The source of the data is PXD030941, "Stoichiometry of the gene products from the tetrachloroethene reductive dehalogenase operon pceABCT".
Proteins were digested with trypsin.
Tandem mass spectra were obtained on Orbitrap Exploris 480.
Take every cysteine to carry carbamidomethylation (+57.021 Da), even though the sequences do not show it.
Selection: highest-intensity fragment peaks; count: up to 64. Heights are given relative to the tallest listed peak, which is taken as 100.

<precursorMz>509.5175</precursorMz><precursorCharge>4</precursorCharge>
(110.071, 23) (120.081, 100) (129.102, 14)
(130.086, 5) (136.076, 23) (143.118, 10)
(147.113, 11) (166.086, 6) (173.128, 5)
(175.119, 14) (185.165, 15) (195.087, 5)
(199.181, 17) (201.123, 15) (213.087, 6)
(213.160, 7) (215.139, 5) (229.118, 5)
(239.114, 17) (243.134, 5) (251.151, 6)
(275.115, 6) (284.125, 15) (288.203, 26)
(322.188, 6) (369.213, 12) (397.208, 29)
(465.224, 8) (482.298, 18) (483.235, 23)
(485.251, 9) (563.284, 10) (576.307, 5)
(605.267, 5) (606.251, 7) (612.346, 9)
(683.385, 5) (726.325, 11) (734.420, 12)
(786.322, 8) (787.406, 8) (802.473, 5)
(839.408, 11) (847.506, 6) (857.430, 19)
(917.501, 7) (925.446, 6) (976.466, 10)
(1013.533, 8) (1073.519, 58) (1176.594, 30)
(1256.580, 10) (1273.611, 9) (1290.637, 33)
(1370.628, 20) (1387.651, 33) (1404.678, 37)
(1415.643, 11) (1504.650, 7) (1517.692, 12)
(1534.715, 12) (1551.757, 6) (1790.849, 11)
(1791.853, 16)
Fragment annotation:
* 1073.519 = y8+
* 288.203 = y2+
* 110.071 = imm(H)
* 136.076 = imm(Y)
* 199.181 = a2+
* 1791.853 = y14-NH3+
* 175.119 = y1+
* 726.325 = y5+
* 1790.849 = y14-H2O+
* 839.408 = y6+
* 976.466 = y7+
* 786.322 = int PHLCYD
ID: LLQEDIHIPHLCYDIR (very likely, 90%)
Mods: only the fixed ones | Calculated mass: 2034.0357 Da | Precursor error: +2.6 ppm | Matched intensity: 25% | Cleavages seen: 6 of 15 | Precursor neutral mass: 2034.041 Da | Specificity: one end was not made by the enzyme